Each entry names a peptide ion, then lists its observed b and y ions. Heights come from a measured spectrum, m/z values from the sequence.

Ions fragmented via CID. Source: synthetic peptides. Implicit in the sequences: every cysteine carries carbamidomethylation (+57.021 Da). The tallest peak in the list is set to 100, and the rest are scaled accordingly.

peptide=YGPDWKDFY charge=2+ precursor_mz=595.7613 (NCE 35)
182.081 | 6% (y1)
221.092 | 3% (b2)
329.150 | 5% (y2)
433.172 | 10% (b4)
485.719 | 100% (y7^2+)
505.224 | 9% (b8^2+)
514.230 | 11% (y8^2+)
572.271 | 12% (y4)
619.251 | 6% (b5)
747.346 | 3% (b6)
758.351 | 15% (y5)
862.373 | 5% (b7)
873.378 | 3% (y6)
970.430 | 8% (y7)
1009.441 | 21% (b8)
1027.452 | 6% (y8)

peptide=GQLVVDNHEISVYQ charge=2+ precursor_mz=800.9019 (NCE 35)
299.171 | 4% (b3)
310.140 | 57% (y2)
398.240 | 4% (b4)
409.208 | 4% (y3)
438.217 | 1% (y7^2+)
496.240 | 20% (y4)
497.308 | 7% (b5)
552.751 | 5% (y9^2+)
553.285 | 2% (b10^2+)
596.801 | 2% (b11^2+)
609.324 | 3% (y5)
612.335 | 4% (b6)
646.336 | 10% (b12^2+)
651.820 | 11% (y11^2+)
708.362 | 4% (y12^2+)
726.378 | 3% (b7)
727.867 | 52% (b13^2+)
738.367 | 2% (y6)
772.391 | 4% (y13^2+)
863.437 | 4% (b8)
875.426 | 2% (y7)
989.469 | 6% (y8)
992.480 | 3% (b9)
1104.496 | 12% (y9)
1105.564 | 69% (b10)
1192.596 | 13% (b11)
1203.564 | 11% (y10)
1291.664 | 100% (b12)
1302.632 | 10% (y11)
1415.717 | 1% (y12)
1454.727 | 32% (b13)

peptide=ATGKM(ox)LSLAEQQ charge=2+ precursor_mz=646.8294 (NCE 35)
275.135 | 18% (y2)
353.184 | 2% (b7^2+)
358.208 | 3% (b4)
404.178 | 21% (y3)
409.726 | 7% (b8^2+)
445.244 | 3% (b9^2+)
475.215 | 62% (y4)
505.244 | 7% (b5)
509.766 | 18% (b10^2+)
532.276 | 16% (y9^2+)
560.787 | 28% (y10^2+)
573.795 | 54% (b11^2+)
588.299 | 43% (y5)
611.311 | 34% (y11^2+)
618.328 | 57% (b6)
675.331 | 36% (y6)
705.360 | 33% (b7)
788.415 | 10% (y7)
818.444 | 100% (b8)
889.481 | 85% (b9)
935.450 | 5% (y8)
1018.524 | 51% (b10)
1120.567 | 8% (y10)
1146.582 | 41% (b11)

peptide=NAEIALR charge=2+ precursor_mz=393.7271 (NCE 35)
175.119 | 5% (y1)
186.087 | 50% (b2)
288.203 | 9% (y2)
301.187 | 1% (y5^2+)
315.130 | 30% (b3)
336.706 | 6% (y6^2+)
359.240 | 44% (y3)
428.214 | 20% (b4)
472.324 | 71% (y4)
499.251 | 4% (b5)
601.367 | 100% (y5)
612.335 | 3% (b6)
672.404 | 4% (y6)

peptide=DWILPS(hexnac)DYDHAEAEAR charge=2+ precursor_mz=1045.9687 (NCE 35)
302.114 | 22% (b2)
375.199 | 3% (y3)
415.198 | 93% (b3)
446.236 | 12% (y4)
528.282 | 43% (b4)
575.278 | 11% (y5)
588.749 | 3% (y10^2+)
625.334 | 3% (b5)
646.315 | 13% (y6)
782.332 | 76% (y12^2+)
783.374 | 39% (y7)
838.874 | 57% (y13^2+)
895.416 | 17% (y14^2+)
898.401 | 15% (y8)
915.446 | 2% (b6)
923.394 | 5% (b14^2+)
988.455 | 41% (y15^2+)
1030.473 | 3% (b7)
1061.465 | 29% (y9)
1176.492 | 9% (y10)
1445.622 | 2% (b10)
1466.603 | 7% (y11)
1516.659 | 3% (b11)
1563.656 | 100% (y12)
1645.702 | 4% (b12)
1676.740 | 14% (y13)
1716.739 | 2% (b13)
1845.781 | 5% (b14)
1916.818 | 1% (b15)

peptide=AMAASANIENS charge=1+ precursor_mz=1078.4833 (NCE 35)
345.159 | 2% (b4)
462.219 | 1% (y4)
503.228 | 7% (b6)
576.262 | 8% (y5)
617.271 | 13% (b7)
647.299 | 6% (y6)
730.355 | 100% (b8)
734.332 | 17% (y7)
805.369 | 15% (y8)
859.398 | 70% (b9)
876.406 | 25% (y9)
973.441 | 95% (b10)
1007.446 | 4% (y10)

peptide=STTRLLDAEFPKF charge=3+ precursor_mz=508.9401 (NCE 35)
166.086 | 14% (y1)
269.655 | 2% (y4^2+)
280.164 | 2% (b5^2+)
294.181 | 4% (y2)
334.176 | 3% (y5^2+)
336.706 | 18% (b6^2+)
369.695 | 10% (y6^2+)
391.234 | 32% (y3)
394.219 | 18% (b7^2+)
427.208 | 22% (y7^2+)
429.738 | 31% (b8^2+)
446.236 | 6% (b4)
483.750 | 17% (y8^2+)
494.259 | 61% (b9^2+)
538.302 | 34% (y4)
540.292 | 6% (y9^2+)
559.320 | 47% (b5)
567.793 | 22% (b10^2+)
616.320 | 9% (b11^2+)
618.343 | 10% (y10^2+)
667.345 | 25% (y5)
672.404 | 22% (b6)
680.367 | 100% (b12^2+)
719.390 | 2% (y12^2+)
738.382 | 11% (y6)
787.431 | 13% (b7)
853.409 | 20% (y7)
858.468 | 5% (b8)
966.493 | 2% (y8)
987.511 | 5% (b9)
1134.579 | 3% (b10)

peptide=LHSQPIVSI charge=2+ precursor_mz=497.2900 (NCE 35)
219.134 | 58% (y2)
251.150 | 1% (b2)
318.202 | 15% (y3)
338.692 | 1% (b6^2+)
388.227 | 13% (b7^2+)
431.743 | 41% (b8^2+)
440.748 | 1% (y8^2+)
466.241 | 18% (b4)
528.339 | 18% (y5)
676.378 | 31% (b6)
775.446 | 100% (b7)
862.478 | 15% (b8)

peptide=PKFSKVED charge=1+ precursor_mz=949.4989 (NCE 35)
373.223 | 13% (b3)
460.255 | 6% (b4)
490.251 | 5% (y4)
577.283 | 10% (y5)
588.350 | 48% (b5)
687.419 | 76% (b6)
724.351 | 25% (y6)
816.461 | 100% (b7)
852.446 | 8% (y7)

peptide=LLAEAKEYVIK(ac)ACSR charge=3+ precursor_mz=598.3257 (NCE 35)
227.175 | 8% (b2)
262.151 | 4% (y2)
298.213 | 2% (b3)
332.166 | 8% (y5^2+)
388.708 | 34% (y6^2+)
422.182 | 21% (y3)
427.255 | 3% (b4)
438.242 | 4% (y7^2+)
459.750 | 3% (b8^2+)
493.219 | 59% (y4)
498.292 | 5% (b5)
509.284 | 18% (b9^2+)
565.826 | 18% (b10^2+)
626.387 | 2% (b6)
648.342 | 5% (y10^2+)
650.879 | 51% (b11^2+)
663.324 | 33% (y5)
683.861 | 6% (y11^2+)
686.398 | 22% (b12^2+)
748.382 | 9% (y12^2+)
755.430 | 3% (b7)
766.413 | 8% (b13^2+)
776.408 | 22% (y6)
783.901 | 100% (y13^2+)
809.929 | 4% (b14^2+)
840.443 | 4% (y14^2+)
875.477 | 1% (y7)
918.493 | 7% (b8)
1017.562 | 27% (b9)
1130.646 | 7% (b10)

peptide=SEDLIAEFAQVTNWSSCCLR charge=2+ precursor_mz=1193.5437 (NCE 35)
445.193 | 4% (b4)
448.234 | 10% (y3)
558.277 | 8% (b5)
608.264 | 22% (y4)
629.314 | 8% (b6)
695.296 | 55% (y5)
705.816 | 3% (y11^2+)
741.335 | 7% (y12^2+)
758.357 | 11% (b7)
782.328 | 90% (y6)
879.390 | 2% (y14^2+)
905.425 | 19% (b8)
914.909 | 4% (y15^2+)
968.408 | 77% (y7)
971.451 | 5% (y16^2+)
976.462 | 23% (b9)
1027.993 | 4% (y17^2+)
1082.451 | 87% (y8)
1085.506 | 5% (y18^2+)
1104.521 | 22% (b10)
1150.028 | 17% (y19^2+)
1183.498 | 100% (y9)
1203.589 | 16% (b11)
1282.567 | 57% (y10)
1304.637 | 32% (b12)
1410.625 | 62% (y11)
1418.680 | 14% (b13)
1481.662 | 50% (y12)
1604.759 | 40% (b14)
1628.731 | 36% (y13)
1691.791 | 21% (b15)
1757.773 | 22% (y14)
1778.823 | 4% (b16)
1828.811 | 23% (y15)
1938.854 | 5% (b17)
1941.895 | 2% (y16)

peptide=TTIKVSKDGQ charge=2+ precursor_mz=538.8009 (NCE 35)
203.103 | 14% (b2)
204.098 | 7% (y2)
316.187 | 7% (b3)
319.125 | 4% (y3)
379.742 | 4% (b7^2+)
381.211 | 21% (y7^2+)
437.753 | 75% (y8^2+)
444.282 | 14% (b4)
447.220 | 43% (y4)
465.766 | 7% (b9^2+)
488.277 | 14% (y9^2+)
534.252 | 14% (y5)
543.350 | 7% (b5)
630.382 | 14% (b6)
633.320 | 100% (y6)
758.477 | 11% (b7)
761.415 | 75% (y7)
873.504 | 4% (b8)
874.499 | 25% (y8)
930.525 | 11% (b9)

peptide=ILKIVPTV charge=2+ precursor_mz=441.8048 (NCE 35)
219.134 | 4% (y2)
227.175 | 18% (b2)
316.187 | 99% (y3)
332.741 | 1% (b6^2+)
355.270 | 5% (b3)
383.265 | 21% (b7^2+)
415.255 | 6% (y4)
468.354 | 6% (b4)
528.339 | 4% (y5)
567.423 | 100% (b5)
656.434 | 43% (y6)
664.476 | 4% (b6)
765.523 | 24% (b7)
769.518 | 6% (y7)

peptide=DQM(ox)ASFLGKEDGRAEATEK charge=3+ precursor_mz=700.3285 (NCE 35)
244.093 | 13% (b2)
276.155 | 2% (y2)
377.203 | 3% (y3)
391.128 | 14% (b3)
431.225 | 6% (y8^2+)
448.240 | 8% (y4)
462.165 | 9% (b4)
488.738 | 2% (y9^2+)
497.737 | 2% (b9^2+)
549.197 | 6% (b5)
553.260 | 6% (y10^2+)
562.258 | 6% (b10^2+)
577.283 | 11% (y5)
617.307 | 6% (y11^2+)
619.772 | 26% (b11^2+)
645.818 | 39% (y12^2+)
648.320 | 49% (y6)
726.333 | 14% (b13^2+)
761.851 | 3% (b14^2+)
775.894 | 19% (y14^2+)
809.350 | 17% (b7)
819.410 | 36% (y15^2+)
826.373 | 6% (b15^2+)
854.929 | 69% (y16^2+)
861.442 | 2% (y8)
866.371 | 3% (b8)
912.415 | 2% (b17^2+)
928.446 | 100% (y17^2+)
976.469 | 2% (y9)
994.466 | 5% (b9)
1105.512 | 3% (y10)
1123.509 | 2% (b10)
1238.536 | 3% (b11)